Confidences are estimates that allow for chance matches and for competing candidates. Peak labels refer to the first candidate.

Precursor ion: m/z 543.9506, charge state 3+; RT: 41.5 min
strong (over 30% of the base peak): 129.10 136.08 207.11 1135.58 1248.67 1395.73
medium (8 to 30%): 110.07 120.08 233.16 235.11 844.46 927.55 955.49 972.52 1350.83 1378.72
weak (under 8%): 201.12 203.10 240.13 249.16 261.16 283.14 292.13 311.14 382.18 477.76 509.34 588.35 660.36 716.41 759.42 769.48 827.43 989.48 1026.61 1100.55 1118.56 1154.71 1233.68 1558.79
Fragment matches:
- y5, 588.35
- y6, 716.41
- y7, 844.46
- y8, 972.52
- y9, 1135.58
- y10, 1248.67
- y11, 1395.73
- y12, 1558.79
- b2, 235.11
- b3, 382.18
- y1-H2O, 129.10
- y7-NH3, 827.43
- y8-NH3, 955.49
- y8-H2O++, 477.76
- y9-NH3, 1118.56
- y11-NH3, 1378.72
- a2, 207.11
- internal FL-CO, 233.16
- internal FL, 261.16
- internal YF-CO, 283.14
- internal YQ, 292.13
- internal YF, 311.14
- immonium F, 120.08
- immonium Y, 136.08
Proposed peptide: AYFLYQQQGRLDK 99%
Chemical formula: C75H112N20O21
Matched intensity: 85%
Bonds covered: 8 of 12
Observed mass: 1628.830 Da
Order not fixed by the main ion series: G9-K13

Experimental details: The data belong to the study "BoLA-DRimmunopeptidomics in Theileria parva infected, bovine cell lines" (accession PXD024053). The biological material was derived from Bos taurus. No protease was used to prepare these peptides.